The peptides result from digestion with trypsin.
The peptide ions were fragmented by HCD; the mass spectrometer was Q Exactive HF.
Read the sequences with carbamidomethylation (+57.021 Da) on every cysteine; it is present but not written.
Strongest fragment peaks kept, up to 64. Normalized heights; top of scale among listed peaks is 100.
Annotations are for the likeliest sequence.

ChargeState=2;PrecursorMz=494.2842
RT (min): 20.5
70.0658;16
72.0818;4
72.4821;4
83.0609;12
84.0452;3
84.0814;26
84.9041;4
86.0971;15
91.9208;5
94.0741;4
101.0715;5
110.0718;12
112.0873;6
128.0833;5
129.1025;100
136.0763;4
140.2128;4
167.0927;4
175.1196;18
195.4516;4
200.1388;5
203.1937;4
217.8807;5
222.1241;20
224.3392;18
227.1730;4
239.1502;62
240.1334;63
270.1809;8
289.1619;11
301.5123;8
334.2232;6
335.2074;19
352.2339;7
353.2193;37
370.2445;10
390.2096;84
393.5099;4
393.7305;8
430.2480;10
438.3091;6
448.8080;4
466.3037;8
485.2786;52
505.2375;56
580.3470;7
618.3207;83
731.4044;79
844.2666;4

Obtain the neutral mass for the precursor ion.
Evaluating 2 × (m/z − 1.00728) gives 986.554 Da.

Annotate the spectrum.
175.1196 is y1 +R | 289.1619 is y3 +GG | 390.2096 is y4 +T | 505.2375 is y5 +D | 618.3207 is y6 +L | 731.4044 is y7 +I | 370.2445 is b3 +QKI | 239.1502 is b2-H2O | 240.1334 is b2-NH3 | 352.2339 is b3-H2O | 353.2193 is b3-NH3 | 466.3037 is b4-NH3 | 580.3470 is b5-H2O | 101.0715 is a1 | 485.2786 is precursor-H2O++ | 84.0452 is imm Q-NH3 | 84.0814 is imm K-NH3 | 86.0971 is imm L/I | 112.0873 is imm R-NH3

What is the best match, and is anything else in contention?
{"QKILDTGGR": 0.99}

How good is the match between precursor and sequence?
The error is +3.0 ppm, given a calculated m/z of 494.2827.